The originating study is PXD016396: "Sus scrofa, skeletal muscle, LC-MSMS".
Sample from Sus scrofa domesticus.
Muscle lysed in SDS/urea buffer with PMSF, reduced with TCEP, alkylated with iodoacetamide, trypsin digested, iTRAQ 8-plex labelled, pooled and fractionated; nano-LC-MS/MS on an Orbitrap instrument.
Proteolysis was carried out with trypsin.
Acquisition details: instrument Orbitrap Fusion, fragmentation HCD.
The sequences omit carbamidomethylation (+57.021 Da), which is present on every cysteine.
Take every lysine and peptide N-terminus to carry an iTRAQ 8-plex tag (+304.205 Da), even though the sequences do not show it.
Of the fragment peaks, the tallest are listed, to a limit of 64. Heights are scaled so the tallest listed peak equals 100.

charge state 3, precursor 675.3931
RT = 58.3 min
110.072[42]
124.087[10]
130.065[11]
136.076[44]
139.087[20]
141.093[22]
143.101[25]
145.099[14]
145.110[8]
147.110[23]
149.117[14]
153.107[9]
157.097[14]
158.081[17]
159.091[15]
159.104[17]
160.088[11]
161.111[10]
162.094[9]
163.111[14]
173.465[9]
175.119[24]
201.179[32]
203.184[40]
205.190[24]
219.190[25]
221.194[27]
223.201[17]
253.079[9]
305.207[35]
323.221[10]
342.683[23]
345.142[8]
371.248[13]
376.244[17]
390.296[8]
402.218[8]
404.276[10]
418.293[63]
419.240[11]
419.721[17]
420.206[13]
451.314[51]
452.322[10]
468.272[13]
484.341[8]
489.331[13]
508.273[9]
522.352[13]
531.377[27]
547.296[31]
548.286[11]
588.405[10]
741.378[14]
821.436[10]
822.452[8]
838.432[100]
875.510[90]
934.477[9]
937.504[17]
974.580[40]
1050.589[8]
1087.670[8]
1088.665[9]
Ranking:
* ILGTADVIVPGHGAPFR | confident
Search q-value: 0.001
Peak identities:
  175.12 y1
  419.24 y3
  547.30 y5
  342.68 y6^2
  741.38 y7
  838.43 y8
  419.72 y8^2
  937.50 y9
  1050.59 y10
  418.29 b1
  531.38 b2
  588.41 b3
  875.51 b6
  974.58 b7
  1087.67 b8
  402.22 y3-NH3
  390.30 a1
  345.14 GTAD internal
  110.07 H immonium
  1088.67 b8 isotope